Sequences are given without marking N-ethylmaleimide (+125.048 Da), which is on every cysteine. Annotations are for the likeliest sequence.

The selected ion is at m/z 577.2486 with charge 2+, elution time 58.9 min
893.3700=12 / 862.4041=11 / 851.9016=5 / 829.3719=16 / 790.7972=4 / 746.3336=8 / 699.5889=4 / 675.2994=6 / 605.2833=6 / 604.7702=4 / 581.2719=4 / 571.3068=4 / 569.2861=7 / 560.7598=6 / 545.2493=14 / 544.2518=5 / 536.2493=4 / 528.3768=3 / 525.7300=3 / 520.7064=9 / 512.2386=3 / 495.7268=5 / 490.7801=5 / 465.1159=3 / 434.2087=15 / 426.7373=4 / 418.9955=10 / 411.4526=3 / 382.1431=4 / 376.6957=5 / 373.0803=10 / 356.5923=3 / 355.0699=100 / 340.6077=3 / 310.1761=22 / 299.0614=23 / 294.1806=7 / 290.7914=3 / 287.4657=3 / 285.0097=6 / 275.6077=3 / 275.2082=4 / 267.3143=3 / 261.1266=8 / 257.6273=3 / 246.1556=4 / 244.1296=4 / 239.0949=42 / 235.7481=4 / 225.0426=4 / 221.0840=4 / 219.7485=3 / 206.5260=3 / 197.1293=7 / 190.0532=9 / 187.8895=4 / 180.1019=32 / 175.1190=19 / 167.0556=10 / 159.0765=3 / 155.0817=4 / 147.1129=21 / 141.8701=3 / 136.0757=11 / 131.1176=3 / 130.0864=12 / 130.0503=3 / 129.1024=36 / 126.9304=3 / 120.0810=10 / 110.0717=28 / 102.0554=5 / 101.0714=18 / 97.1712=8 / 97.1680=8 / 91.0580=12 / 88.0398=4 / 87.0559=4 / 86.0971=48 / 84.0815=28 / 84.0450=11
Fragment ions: 147.11 (y1 +K); 310.18 (y2 +Y); 512.24 (y4 +SD); 675.30 (y5 +Y); 746.33 (y6 +A); 893.37 (y7 +M[+15.9949]); 520.71 (y8(2+) +M[+15.9949]); 261.13 (b2 +LM[+15.9949]); 129.10 (y1-H2O); 130.09 (y1-NH3); 829.37 (y7-CH4SO); 197.13 (b2-CH4SO); 545.25 (prec-CH4SO(2+)); 84.08 (imm. K-NH3); 86.10 (imm. L/I); 88.04 (imm. D); 136.08 (imm. Y)
Shortlist:
1. LM[+15.9949]M[+15.9949]AYSDYK - 0.99
PTMs: oxidation on M2 and oxidation on M3
Formula: C50H76N10O17S2
Monoisotopic mass: 1152.4831 Da
Precursor error: -0.4 ppm
Intensity explained: 32%
Backbone bonds with an ion: 7 of 8
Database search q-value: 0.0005
Organism: Drosophila melanogaster
Order not fixed by the main ion series: S6-D7

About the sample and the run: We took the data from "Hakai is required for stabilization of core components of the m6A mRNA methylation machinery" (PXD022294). The sample material stems from Drosophila melanogaster. Sample conditions: strain: S2R+; material: cells; genotype: control knockdown (lacZ dsRNA). The peptides come from proteins digested with trypsin. Fragmentation: HCD; instrument: Q Exactive Plus.